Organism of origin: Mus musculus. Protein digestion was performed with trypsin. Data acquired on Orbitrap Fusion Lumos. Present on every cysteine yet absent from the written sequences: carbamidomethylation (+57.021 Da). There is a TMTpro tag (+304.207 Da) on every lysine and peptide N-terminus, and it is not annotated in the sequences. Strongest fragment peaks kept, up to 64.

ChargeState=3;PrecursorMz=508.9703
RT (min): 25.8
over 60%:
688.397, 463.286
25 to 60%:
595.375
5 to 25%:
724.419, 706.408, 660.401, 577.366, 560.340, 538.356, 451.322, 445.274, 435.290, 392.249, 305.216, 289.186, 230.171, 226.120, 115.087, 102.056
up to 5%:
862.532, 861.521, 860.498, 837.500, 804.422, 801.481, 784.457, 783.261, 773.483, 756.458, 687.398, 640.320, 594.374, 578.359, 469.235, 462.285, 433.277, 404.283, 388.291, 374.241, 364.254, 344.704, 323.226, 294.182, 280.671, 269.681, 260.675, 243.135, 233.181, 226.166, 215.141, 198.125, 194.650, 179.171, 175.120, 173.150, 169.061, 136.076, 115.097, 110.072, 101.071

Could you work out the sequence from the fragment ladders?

The neutral mass is 1523.889 Da for the 3+ precursor at m/z 508.9703.

Reading from the C-terminal end, the y series starts at water plus a proton (19.018):
y1 451.322: +432.304 = K(+304.21)
y2 538.356: +87.034 = S
y3 595.375: +57.019 = G
y4 724.419: +129.044 = E
y5 837.500: +113.081 = L/I
Interval from the last y ion to the full peptide (MH+): 687.40 = a gap that this step does not resolve

b ions in order from the N-terminus, measured from a proton (1.007):
b1 392.249: +391.242 = S with the terminal +304.21
b2 463.286: +71.037 = A
b3 560.340: +97.054 = P
b4 688.397: +128.057 = Q
b5 801.481: +113.084 = L/I

The peptide SAPQIEGSK is the match, with a theoretical mass of 1523.880 Da. The ladders do not distinguish L from I.

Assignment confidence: almost certain, 99%
Interpreted peaks: 451.322 [y1 +K], 226.166 [y1^2+], 538.356 [y2 +S], 269.681 [y2^2+], 595.375 [y3 +G], 724.419 [y4 +E], 837.500 [y5 +I], 392.249 [b1 +S], 463.286 [b2 +A], 560.340 [b3 +P], 688.397 [b4 +Q], 801.481 [b5 +I], 260.675 [y2-H2O^2+], 577.366 [y3-H2O], 289.186 [y3-H2O^2+], 706.408 [y4-H2O], 445.274 [b2-H2O], 784.457 [b5-NH3], 364.254 [a1], 435.290 [a2], 660.401 [a4], 773.483 [a5], 198.125 [int PQ-CO], 215.141 [int IE-CO], 226.120 [int PQ], 243.135 [int IE], 101.071 [Imm-Q], 102.056 [Imm-E], 305.216 [whole tag]